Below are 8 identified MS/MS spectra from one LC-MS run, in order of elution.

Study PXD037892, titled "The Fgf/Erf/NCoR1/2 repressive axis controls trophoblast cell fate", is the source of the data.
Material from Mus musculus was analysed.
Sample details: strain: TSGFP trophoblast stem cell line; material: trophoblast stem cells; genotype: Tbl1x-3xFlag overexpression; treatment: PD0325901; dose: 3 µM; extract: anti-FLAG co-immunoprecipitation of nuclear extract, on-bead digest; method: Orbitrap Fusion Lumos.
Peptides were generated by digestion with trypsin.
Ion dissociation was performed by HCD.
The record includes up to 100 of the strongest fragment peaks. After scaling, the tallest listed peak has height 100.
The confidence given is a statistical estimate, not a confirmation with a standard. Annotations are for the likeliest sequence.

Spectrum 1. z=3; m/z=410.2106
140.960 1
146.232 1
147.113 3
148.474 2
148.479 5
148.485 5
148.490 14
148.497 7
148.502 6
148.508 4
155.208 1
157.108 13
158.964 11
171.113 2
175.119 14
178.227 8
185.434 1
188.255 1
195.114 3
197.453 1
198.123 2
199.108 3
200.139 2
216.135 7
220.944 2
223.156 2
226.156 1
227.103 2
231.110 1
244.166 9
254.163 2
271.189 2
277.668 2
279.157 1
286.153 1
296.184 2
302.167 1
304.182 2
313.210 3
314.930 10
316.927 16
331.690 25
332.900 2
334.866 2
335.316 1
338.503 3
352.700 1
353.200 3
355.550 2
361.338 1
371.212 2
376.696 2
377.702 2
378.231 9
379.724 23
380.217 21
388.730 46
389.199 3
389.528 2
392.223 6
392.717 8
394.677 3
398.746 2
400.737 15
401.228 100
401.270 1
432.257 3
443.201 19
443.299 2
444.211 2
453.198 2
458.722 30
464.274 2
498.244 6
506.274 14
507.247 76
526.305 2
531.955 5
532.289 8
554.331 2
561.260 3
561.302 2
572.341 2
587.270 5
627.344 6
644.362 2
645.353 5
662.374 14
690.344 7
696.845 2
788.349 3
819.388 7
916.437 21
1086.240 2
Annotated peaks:
| m/z | ion |
|---|---|
| 147.113 | y1 +K |
| 432.257 | y3 +ER |
| 561.302 | y4 +E |
| 690.344 | y5 +E |
| 819.388 | y6 +E |
| 916.437 | y7 +P |
| 458.722 | y7++ |
| 507.247 | y8++ +P |
| 338.503 | y8+++ |
| 216.135 | b2 +SK |
| 498.244 | y8-H2O++ |
| 198.123 | b2-H2O |
| 199.108 | b2-NH3 |
| 392.223 | b4-H2O |
| 453.198 | PPEE internal |
Candidate sequences:
  SKPPEEEERK [0.99]

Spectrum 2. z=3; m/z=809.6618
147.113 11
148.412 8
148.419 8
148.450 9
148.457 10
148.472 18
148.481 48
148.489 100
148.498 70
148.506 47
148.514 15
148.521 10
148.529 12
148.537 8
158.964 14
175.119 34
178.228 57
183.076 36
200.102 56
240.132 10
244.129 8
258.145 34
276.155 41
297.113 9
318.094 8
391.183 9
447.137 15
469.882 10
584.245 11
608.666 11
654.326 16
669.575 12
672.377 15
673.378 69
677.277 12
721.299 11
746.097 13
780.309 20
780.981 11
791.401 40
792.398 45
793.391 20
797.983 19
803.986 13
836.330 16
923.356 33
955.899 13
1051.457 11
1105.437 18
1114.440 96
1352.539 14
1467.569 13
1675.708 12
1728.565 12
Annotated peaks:
| m/z | ion |
|---|---|
| 147.113 | y1 +K |
| 276.155 | y2 +E |
| 391.183 | y3 +D |
| 721.299 | y6 +QSD |
| 836.330 | y7 +D |
| 923.356 | y8 +S |
| 1051.457 | y9 +K |
| 1352.539 | y12 +GED |
| 1467.569 | y13 +D |
| 955.899 | y16++ +EKW |
| 1114.440 | y19++ +SDD |
| 200.102 | b2 +AQ |
| 258.145 | y2-H2O |
| 1105.437 | y19-H2O++ |
| 183.076 | b2-NH3 |
| 803.986 | prec-NH3+++ |
| 318.094 | SDD internal |
| 447.137 | SDDE internal |
Candidate sequences:
  AQSDDEKWDGEDKSDQSDDEK [0.99]

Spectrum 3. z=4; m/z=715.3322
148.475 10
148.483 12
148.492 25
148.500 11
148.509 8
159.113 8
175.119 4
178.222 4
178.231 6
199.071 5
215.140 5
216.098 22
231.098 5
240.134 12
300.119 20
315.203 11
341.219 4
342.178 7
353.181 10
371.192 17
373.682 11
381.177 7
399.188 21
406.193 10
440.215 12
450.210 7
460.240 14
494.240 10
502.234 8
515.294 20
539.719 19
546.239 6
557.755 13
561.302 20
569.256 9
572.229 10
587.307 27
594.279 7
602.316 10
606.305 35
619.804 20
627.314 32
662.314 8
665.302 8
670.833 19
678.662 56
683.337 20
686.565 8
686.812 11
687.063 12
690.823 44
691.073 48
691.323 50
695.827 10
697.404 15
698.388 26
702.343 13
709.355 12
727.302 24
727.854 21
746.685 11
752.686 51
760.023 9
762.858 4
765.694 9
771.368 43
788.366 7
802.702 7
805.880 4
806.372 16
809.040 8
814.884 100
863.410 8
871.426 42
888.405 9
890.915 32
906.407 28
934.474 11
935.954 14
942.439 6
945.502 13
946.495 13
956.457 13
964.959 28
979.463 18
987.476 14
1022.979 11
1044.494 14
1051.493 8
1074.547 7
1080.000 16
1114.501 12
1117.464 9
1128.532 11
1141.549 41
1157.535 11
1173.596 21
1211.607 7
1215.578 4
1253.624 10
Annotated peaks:
| m/z | ion |
|---|---|
| 175.119 | y1 +R |
| 561.302 | y5 |
| 1253.624 | y11 |
| 627.314 | y11++ |
| 670.833 | y12++ +S |
| 727.854 | y13++ +N |
| 771.368 | y14++ +S |
| 814.884 | y15++ +S |
| 871.426 | y16++ +L |
| 935.954 | y17++ +E |
| 979.463 | y18++ +S |
| 1022.979 | y19++ +S |
| 1051.493 | y20++ +G |
| 1080.000 | y21++ +G |
| 1128.532 | y22++ +P |
| 752.686 | y22+++ |
| 231.098 | b2 +ET |
| 546.239 | b5 +SVE |
| 1117.464 | b12 |
| 662.314 | y12-NH3++ |
| 762.858 | y14-NH3++ |
| 805.880 | y15-H2O++ |
| 806.372 | y15-NH3++ |
| 300.119 | b3-H2O |
| 399.188 | b4-H2O |
Candidate sequences:
  ETSVEGPGGSSELSSNSPESHNKPTTSR [0.99]

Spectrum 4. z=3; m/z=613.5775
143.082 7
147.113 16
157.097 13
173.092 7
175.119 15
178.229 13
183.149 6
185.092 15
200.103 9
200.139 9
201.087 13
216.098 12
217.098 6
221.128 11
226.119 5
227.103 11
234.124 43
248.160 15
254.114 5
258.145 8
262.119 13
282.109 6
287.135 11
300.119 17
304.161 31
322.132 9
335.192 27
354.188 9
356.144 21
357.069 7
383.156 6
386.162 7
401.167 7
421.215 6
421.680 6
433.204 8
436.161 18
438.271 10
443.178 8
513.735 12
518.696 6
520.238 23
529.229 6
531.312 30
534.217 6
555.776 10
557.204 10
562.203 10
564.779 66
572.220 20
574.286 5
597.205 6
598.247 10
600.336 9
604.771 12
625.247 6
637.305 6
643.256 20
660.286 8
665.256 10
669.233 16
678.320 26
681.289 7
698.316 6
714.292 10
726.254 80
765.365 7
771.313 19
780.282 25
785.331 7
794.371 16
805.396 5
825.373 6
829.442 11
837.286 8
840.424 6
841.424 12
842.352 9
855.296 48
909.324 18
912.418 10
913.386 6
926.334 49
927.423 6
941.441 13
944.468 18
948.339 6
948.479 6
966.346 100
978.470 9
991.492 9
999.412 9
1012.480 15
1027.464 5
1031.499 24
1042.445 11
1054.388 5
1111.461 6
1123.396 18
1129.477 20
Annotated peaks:
| m/z | ion |
|---|---|
| 175.119 | y1 +R |
| 304.161 | y2 +E |
| 433.204 | y3 +E |
| 520.238 | y4 +S |
| 669.233 | y5 +C[+45.9877] |
| 726.254 | y6 +G |
| 855.296 | y7 +E |
| 926.334 | y8 +A |
| 1054.388 | y9 +Q |
| 143.082 | b2 +AA |
| 714.292 | b7 |
| 785.331 | b8 +A |
| 913.386 | b9 +Q |
| 287.135 | y2-NH3 |
| 837.286 | y7-H2O |
| 518.696 | y9-H2O++ |
| 356.144 | PEE internal |
| 443.178 | PEES internal |
| 572.220 | PEESE internal |
| 643.256 | PEESEA internal |
Candidate sequences:
  AAPEESEAQAEGC[+45.9877]SEER [0.99]

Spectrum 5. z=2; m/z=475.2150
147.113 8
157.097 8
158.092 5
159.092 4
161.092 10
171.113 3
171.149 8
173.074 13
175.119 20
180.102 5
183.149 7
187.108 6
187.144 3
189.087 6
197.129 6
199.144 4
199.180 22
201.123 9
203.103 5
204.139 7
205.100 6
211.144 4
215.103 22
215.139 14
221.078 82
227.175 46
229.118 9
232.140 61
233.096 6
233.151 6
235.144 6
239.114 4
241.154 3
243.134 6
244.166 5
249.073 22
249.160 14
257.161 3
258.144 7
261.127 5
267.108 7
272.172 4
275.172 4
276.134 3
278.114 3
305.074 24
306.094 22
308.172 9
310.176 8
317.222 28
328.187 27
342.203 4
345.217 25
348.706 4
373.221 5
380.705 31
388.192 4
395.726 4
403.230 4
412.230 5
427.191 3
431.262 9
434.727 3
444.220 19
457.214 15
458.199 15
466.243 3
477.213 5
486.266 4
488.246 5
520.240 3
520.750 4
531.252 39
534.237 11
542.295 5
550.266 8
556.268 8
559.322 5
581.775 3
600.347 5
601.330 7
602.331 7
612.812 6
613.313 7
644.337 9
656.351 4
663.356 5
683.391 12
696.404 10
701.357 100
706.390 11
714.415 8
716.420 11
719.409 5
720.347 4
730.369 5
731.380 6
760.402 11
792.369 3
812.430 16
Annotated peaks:
| m/z | ion |
|---|---|
| 175.119 | y1 +R |
| 232.140 | y2 +G |
| 444.220 | y4 +PD |
| 531.252 | y5 +S |
| 644.337 | y6 +L |
| 701.357 | y7 +G |
| 249.073 | b2 +C[+45.9877]V |
| 306.094 | b3 +G |
| 158.092 | y1-NH3 |
| 427.191 | y4-NH3 |
| 221.078 | a2 |
| 258.144 | GLS internal |
Candidate sequences:
  C[+45.9877]VGLSPDGR [0.99]

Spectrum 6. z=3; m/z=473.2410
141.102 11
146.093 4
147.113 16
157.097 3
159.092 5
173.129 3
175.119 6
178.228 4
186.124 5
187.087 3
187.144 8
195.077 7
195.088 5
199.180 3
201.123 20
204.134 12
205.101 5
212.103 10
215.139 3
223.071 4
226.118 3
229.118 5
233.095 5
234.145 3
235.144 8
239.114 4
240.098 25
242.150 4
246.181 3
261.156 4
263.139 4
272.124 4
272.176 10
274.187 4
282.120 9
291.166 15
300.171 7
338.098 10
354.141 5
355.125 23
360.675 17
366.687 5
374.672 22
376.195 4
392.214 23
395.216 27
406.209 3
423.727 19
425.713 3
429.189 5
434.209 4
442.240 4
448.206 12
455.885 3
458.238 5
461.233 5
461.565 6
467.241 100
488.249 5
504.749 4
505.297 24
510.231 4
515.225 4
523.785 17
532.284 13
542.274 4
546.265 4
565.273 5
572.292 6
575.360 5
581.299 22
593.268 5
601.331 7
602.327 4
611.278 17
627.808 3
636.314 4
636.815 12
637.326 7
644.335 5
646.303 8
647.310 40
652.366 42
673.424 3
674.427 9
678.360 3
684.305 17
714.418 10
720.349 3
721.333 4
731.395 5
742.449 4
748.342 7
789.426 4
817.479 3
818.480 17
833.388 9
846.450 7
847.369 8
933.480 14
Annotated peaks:
| m/z | ion |
|---|---|
| 147.113 | y1 +K |
| 204.134 | y2 +G |
| 291.166 | y3 +S |
| 392.214 | y4 +T |
| 505.297 | y5 +L |
| 652.366 | y6 +F |
| 789.426 | y7 +H |
| 395.216 | y7++ |
| 846.450 | y8 +G |
| 423.727 | y8++ |
| 933.480 | y9 +S |
| 467.241 | y9++ |
| 523.785 | y10++ +L |
| 581.299 | y11++ +D |
| 186.124 | y2-H2O |
| 458.238 | y9-H2O++ |
| 572.292 | y11-H2O++ |
| 636.815 | y12-NH3++ |
| 239.114 | b2-H2O |
| 240.098 | b2-NH3 |
| 354.141 | b3-H2O |
| 355.125 | b3-NH3 |
| 611.278 | b6-H2O |
| 748.342 | b7-H2O |
| 374.672 | b7-H2O++ |
| 448.206 | b8-H2O++ |
| 504.749 | b9-H2O++ |
| 173.129 | LS-CO internal |
| 187.144 | LT-CO internal |
| 195.088 | GH internal |
| 201.123 | LS internal |
| 215.139 | LT internal |
| 229.118 | DL internal |
| 282.120 | SGH internal |
| 429.189 | SGHF internal |
Candidate sequences:
  QQDLSGHFLTSGK [0.99]

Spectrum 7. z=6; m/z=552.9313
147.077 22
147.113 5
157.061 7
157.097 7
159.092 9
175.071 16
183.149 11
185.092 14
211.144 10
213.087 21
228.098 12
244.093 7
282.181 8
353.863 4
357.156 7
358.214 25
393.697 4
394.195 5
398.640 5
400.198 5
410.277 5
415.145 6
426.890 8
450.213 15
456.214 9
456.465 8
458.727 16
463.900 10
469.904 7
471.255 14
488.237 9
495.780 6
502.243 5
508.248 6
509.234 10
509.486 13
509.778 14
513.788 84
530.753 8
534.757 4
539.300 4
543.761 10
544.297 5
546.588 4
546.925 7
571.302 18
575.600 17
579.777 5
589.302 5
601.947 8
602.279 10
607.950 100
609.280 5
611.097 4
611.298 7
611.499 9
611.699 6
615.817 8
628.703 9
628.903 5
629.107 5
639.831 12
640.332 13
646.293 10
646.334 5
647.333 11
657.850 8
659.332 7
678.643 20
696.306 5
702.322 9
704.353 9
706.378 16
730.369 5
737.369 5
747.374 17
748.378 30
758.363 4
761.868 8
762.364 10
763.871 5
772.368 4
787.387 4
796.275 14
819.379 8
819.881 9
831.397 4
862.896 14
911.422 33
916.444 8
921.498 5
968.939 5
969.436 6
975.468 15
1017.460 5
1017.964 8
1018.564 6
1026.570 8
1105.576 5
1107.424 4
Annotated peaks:
| m/z | ion |
|---|---|
| 358.214 | y6++ |
| 1026.570 | y9 +PVD |
| 513.788 | y9++ |
| 571.302 | y10++ +D |
| 639.831 | y11++ +H |
| 426.890 | y11+++ |
| 704.353 | y12++ +E |
| 469.904 | y12+++ |
| 761.868 | y13++ +D |
| 508.248 | y13+++ |
| 819.379 | y14++ +D |
| 546.588 | y14+++ |
| 862.896 | y15++ +S |
| 575.600 | y15+++ |
| 911.422 | y16++ +P |
| 607.950 | y16+++ |
| 968.939 | y17++ +D |
| 646.293 | y17+++ |
| 1017.460 | y18++ +P |
| 678.643 | y18+++ |
| 702.322 | y19+++ +A |
| 772.368 | y21+++ +PL |
| 175.071 | b2 +SS |
| 1017.964 | b19++ |
| 157.061 | b2-H2O |
| 244.093 | b3-H2O |
| 147.077 | a2 |
| 157.097 | SP-CO internal |
| 183.149 | PL-CO internal |
| 185.092 | SP internal |
| 211.144 | PL internal |
| 213.087 | PD internal |
| 282.181 | PLA internal |
| 410.277 | KPLA internal |
| 415.145 | DPSD internal |
| 609.280 | PTSHW internal |
| 737.369 | PTSHWK internal |
| 159.092 | Imm-W |
| 546.925 | y14+++ M+1 |
| 640.332 | y11++ M+1 |
| 762.364 | y13++ M+1 |
| 819.881 | y14++ M+1 |
| 969.436 | y17++ M+1 |
Candidate sequences:
  SSSPTSHWKPLAPDPSDDEHDPVDSISRPR [0.90]

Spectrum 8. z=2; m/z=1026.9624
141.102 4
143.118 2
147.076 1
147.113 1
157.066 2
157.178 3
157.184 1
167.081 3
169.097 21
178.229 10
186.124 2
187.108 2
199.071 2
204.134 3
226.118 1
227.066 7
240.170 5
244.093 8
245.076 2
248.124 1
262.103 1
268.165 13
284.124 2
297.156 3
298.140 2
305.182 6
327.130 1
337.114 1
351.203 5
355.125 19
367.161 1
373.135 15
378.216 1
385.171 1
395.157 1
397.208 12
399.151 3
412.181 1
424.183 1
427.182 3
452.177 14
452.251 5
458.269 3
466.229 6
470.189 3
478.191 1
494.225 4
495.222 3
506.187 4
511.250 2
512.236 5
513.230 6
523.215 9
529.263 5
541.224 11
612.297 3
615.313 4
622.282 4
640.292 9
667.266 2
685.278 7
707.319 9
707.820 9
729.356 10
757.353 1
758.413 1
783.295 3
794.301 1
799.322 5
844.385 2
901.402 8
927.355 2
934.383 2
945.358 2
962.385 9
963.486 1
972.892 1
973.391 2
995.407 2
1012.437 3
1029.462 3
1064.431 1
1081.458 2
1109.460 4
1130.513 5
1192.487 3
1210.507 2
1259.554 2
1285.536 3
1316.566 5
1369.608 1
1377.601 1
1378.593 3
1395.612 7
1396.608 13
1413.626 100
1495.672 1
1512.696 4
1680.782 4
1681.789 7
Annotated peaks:
| m/z | ion |
|---|---|
| 147.113 | y1 +K |
| 204.134 | y2 +G |
| 305.182 | y3 +T |
| 452.251 | y4 +F |
| 615.313 | y5 +Y |
| 729.356 | y6 +N |
| 844.385 | y7 +D |
| 901.402 | y8 +G |
| 1029.462 | y9 +Q |
| 1130.513 | y10 +T |
| 1259.554 | y11 +E |
| 1316.566 | y12 +G |
| 1413.626 | y13 +P |
| 707.319 | y13++ |
| 1512.696 | y14 +V |
| 1680.782 | y16 +PA |
| 245.076 | b2 +ED |
| 373.135 | b3 +Q |
| 470.189 | b4 +P |
| 541.224 | b5 +A |
| 640.292 | b6 +V |
| 186.124 | y2-H2O |
| 187.108 | y2-NH3 |
| 1012.437 | y9-NH3 |
| 1395.612 | y13-H2O |
| 1396.608 | y13-NH3 |
| 1495.672 | y14-NH3 |
| 227.066 | b2-H2O |
| 355.125 | b3-H2O |
| 452.177 | b4-H2O |
| 523.215 | b5-H2O |
| 622.282 | b6-H2O |
| 513.230 | a5 |
| 612.297 | a6 |
| 141.102 | PA-CO internal |
| 169.097 | PA internal |
| 226.118 | QP internal |
| 244.093 | DQ internal |
| 268.165 | PAV internal |
| 284.124 | PGE internal |
| 297.156 | QPA internal |
| 385.171 | PGET internal |
| 412.181 | DQPA internal |
| 707.820 | y13++ M+1 |
| 1681.789 | y16 M+1 |
Candidate sequences:
  EDQPAVPGETQGDNYFTGK [0.99]